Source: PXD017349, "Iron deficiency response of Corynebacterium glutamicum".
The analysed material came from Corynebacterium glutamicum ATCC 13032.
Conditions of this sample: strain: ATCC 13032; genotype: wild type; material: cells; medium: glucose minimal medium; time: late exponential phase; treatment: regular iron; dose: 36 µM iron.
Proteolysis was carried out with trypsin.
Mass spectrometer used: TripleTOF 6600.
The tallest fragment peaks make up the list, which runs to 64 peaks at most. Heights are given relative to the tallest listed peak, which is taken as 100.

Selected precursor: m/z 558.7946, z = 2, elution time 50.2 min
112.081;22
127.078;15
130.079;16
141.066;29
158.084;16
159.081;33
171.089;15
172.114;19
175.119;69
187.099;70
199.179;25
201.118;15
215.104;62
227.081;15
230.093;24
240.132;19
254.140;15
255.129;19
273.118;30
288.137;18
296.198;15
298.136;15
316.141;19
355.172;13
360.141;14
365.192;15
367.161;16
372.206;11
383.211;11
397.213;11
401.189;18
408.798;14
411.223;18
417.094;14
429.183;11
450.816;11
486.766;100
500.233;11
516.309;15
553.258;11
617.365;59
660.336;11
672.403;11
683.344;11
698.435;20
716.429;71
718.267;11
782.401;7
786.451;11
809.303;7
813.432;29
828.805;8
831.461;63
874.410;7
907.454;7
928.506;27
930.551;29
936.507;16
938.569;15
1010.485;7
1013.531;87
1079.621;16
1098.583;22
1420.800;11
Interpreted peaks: 175.12 (y1), 516.31 (y4), 617.37 (y5), 716.43 (y6), 831.46 (y7), 500.23 (b5), 273.12 (y2-NH3), 813.43 (y7-H2O)
Top candidate: ADVDVTLIDR
Estimated confidence: 0.98
Alternatives: none close
Elemental formula: C47H81N13O18
Monoisotopic mass: 1115.5823 Da
Precursor mass error: -6.8 ppm
Explained intensity: 24%
Bond coverage: 5 of 9
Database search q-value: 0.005
Order not fixed by the main ion series: A1-V3, L7-D9